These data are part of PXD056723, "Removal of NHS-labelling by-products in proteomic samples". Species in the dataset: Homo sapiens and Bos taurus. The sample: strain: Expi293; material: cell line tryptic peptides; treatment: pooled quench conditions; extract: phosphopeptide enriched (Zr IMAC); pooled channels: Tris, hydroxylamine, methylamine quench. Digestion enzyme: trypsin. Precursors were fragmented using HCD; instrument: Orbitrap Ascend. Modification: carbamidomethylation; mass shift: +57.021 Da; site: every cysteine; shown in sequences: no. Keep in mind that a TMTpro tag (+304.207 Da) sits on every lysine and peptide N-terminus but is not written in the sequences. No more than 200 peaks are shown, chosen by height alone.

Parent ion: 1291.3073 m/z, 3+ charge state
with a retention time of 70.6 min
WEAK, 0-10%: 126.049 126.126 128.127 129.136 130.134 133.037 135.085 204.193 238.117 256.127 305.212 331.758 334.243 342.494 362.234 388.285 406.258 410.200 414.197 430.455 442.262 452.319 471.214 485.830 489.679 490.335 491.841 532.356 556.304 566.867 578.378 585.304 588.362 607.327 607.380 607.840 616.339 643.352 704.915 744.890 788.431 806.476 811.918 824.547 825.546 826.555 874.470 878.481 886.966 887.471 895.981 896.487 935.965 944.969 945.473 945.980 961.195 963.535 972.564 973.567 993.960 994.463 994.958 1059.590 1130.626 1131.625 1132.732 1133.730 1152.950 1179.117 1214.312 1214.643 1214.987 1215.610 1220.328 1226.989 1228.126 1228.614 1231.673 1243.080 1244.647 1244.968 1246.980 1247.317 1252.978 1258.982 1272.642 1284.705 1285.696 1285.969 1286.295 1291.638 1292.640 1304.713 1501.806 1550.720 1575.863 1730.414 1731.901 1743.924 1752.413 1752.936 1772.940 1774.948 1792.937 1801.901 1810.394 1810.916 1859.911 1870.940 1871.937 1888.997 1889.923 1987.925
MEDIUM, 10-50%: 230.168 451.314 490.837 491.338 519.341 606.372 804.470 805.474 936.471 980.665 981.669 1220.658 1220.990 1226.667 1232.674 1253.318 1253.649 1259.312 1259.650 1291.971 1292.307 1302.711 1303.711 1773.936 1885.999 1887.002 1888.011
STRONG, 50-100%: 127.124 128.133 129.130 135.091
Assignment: TLSPTPASATAPTSQGIPTSDEES[Phospho]T[Phospho]PKK (prob. 45%) or TLSPTPASATAPTSQGIPTS[Phospho]DEEST[Phospho]PKK (prob. 35%) or TLSPTPASATAPTSQGIPT[Phospho]SDEEST[Phospho]PKK (prob. 10%)
The peaks do not settle the modification site.
Species: Homo sapiens; Measured neutral mass: 3870.900 Da
Peak annotations, assuming the first:
reporter	126.126
reporter	127.124
reporter	128.127
reporter	128.133
reporter	129.130
reporter	129.136
reporter	130.134
int(PAS-18)	238.117
int(PAS)	256.127
tag ion	305.212
b1	406.258
int(PTSQ)	414.197
y1	451.314
y1 13C	452.319
int(PTSQG)	471.214
y3^2	490.837
y3^2 13C	491.338
y3^2 13C2	491.841
b2	519.341
y4-98^2	532.356
a3	578.378
b3-18	588.362
b3	606.372
b3 13C	607.380
y7-98^2	744.890
b5	804.470
b5 13C	805.474
b5 13C2	806.476
y11-98^2	944.969
y11-98^2 13C	945.473
y11-98^2 13C2	945.980
b7	972.564
b7 13C	973.567
y3	980.665
y3 13C	981.669
y11^2	993.960
y11^2 13C	994.463
y11^2 13C2	994.958
b8	1059.590
b9	1130.626
b9 13C	1131.625
b10	1231.673
b10 13C	1232.674
b11-18	1284.705
b11	1302.711
b11 13C	1303.711
b11 13C2	1304.713
b17	1885.999
b17 13C	1887.002
b17 13C2	1888.011